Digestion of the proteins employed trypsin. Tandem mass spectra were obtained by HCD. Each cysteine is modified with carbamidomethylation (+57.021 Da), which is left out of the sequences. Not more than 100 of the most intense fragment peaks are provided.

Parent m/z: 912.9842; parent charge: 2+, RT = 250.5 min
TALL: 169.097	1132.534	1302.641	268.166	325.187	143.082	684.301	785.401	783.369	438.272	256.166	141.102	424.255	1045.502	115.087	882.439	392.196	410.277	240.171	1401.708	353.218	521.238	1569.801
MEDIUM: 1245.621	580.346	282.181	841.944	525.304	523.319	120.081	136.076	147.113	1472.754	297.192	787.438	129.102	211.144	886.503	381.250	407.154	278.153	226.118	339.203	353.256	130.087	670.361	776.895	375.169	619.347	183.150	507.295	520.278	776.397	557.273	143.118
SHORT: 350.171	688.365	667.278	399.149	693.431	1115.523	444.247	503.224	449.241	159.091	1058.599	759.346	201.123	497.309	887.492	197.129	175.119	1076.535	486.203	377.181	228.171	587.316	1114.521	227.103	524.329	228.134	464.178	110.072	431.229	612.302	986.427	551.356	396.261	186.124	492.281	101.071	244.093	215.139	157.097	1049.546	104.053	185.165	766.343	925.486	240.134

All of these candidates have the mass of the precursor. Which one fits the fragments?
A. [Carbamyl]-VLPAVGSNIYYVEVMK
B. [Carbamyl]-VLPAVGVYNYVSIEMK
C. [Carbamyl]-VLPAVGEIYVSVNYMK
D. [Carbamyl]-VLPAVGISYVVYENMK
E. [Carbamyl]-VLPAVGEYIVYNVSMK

Candidate D.

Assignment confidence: near certain
Identified fragments: 104.053 [immonium M], 115.087 [a1], 129.102 [y1-H2O], 130.087 [y1-NH3], 136.076 [immonium Y], 141.102 [int PA-CO], 143.082 [b1], 147.113 [y1], 157.097 [int VG], 169.097 [int PA], 183.150 [int LP-CO], 201.123 [int IS], 211.144 [int LP], 228.134 [int AVG], 228.171 [a2], 244.093 [int EN], 256.166 [b2], 268.166 [int PAV], 278.153 [y2], 282.181 [int LPA], 325.187 [int PAVG], 350.171 [int SYV], 353.218 [b3], 375.169 [y3-NH3], 381.250 [int LPAV], 392.196 [y3], 396.261 [a4], 407.154 [int YEN], 424.255 [b4], 438.272 [int PAVGI], 449.241 [int SYVV], 503.224 [y4-H2O], 521.238 [y4], 523.319 [b5], 525.304 [int PAVGIS], 580.346 [b6], 667.278 [y5-NH3], 684.301 [y5], 693.431 [b7], 766.343 [y6-NH3], 776.397 [y14-H2O++], 776.895 [y14-NH3++], 783.369 [y6], 785.401 [y14++], 841.944 [y15++], 882.439 [y7], 1045.502 [y8], 1114.521 [y9-H2O], 1132.534 [y9], 1245.621 [y10], 1302.641 [y11], 1401.708 [y12], 1472.754 [y13], 1569.801 [y14]